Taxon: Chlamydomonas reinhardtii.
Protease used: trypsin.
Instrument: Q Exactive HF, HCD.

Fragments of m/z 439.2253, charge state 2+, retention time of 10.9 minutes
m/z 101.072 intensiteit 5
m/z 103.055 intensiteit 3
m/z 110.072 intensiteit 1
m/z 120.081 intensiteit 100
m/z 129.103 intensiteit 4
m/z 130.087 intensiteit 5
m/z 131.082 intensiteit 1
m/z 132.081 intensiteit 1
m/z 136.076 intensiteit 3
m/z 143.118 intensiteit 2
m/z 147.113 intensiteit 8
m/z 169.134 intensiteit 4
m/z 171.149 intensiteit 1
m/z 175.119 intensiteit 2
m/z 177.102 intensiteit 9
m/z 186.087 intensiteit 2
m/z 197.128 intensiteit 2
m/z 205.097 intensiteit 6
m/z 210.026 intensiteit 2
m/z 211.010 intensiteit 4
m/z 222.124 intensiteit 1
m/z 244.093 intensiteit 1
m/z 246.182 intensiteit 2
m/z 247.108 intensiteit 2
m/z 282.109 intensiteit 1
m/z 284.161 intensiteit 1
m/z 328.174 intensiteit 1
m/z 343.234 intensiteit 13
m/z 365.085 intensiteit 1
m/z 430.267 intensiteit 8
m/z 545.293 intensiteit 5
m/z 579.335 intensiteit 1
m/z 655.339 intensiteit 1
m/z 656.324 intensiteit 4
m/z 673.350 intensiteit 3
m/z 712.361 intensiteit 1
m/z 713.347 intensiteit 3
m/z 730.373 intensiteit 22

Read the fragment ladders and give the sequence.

The precursor's neutral mass is 876.436 Da, given m/z 439.2253 and charge 2+.

Start at 19.018 (water plus a proton) and follow the y series from the C-terminus:
y1 147.113: +128.095 = K
y2 246.182: +99.069 = V
y3 343.234: +97.052 = P
y4 430.267: +87.033 = S
y5 545.293: +115.026 = D
y6 673.350: +128.057 = Q
y7 730.373: +57.023 = G
From: last y ion; to: whole peptide (MH+); difference: 147.07 = F

The peptide comes out as FGQDSPVK, calculated mass 876.434 Da.

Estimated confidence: 99%
Peak assignments: Q immonium (101.07), F immonium (120.08), y1-H2O (129.10), y1-NH3 (130.09), y1 (147.11), internal-PV-CO (169.13), a2 (177.10), internal-GQ (186.09), internal-PV (197.13), b2 (205.10), internal-QD (244.09), y2 (246.18), internal-SPV (284.16), y6-H2O++ (328.17), y3 (343.23), y4 (430.27), y5 (545.29), y6-H2O (655.34), y6-NH3 (656.32), y6 (673.35), y7-H2O (712.36), y7-NH3 (713.35), y7 (730.37)